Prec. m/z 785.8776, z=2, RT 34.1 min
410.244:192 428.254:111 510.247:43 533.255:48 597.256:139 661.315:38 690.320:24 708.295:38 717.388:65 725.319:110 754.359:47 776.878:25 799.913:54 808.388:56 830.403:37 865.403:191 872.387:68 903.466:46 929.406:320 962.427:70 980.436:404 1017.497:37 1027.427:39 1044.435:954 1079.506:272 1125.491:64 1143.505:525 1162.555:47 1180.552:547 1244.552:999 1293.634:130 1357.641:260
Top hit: VNITVDGFQSM(+15.99)SEK
Confidence in the match: very high, 99%
Theoretical neutral mass: 1569.7345 Da
Mass error: +3.9 ppm
Explained intensity: 88%
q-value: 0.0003
Explained peaks:
- y5, 597.256
- y6, 725.319
- y7, 872.387
- y8, 929.406
- y9, 1044.435
- y10, 1143.505
- y11, 1244.552
- y12, 1357.641
- b4, 428.254
- y6-CH4SO, 661.315
- y6-NH3, 708.295
- y7-CH4SO, 808.388
- y9-CH4SO, 980.436
- y10-CH4SO, 1079.506
- y10-H2O, 1125.491
- y11-CH4SO, 1180.552
- y12-CH4SO, 1293.634
- b4-H2O, 410.244
- parent-H2O^2, 776.878

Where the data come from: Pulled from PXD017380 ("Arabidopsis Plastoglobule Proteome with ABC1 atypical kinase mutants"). The sample derives from Arabidopsis thaliana. Sample details: strain: Col-0; time: 2.5 weeks growth; medium: soil, 16 hour photoperiod. Digestion enzyme: trypsin. Acquisition was done on Q Exactive.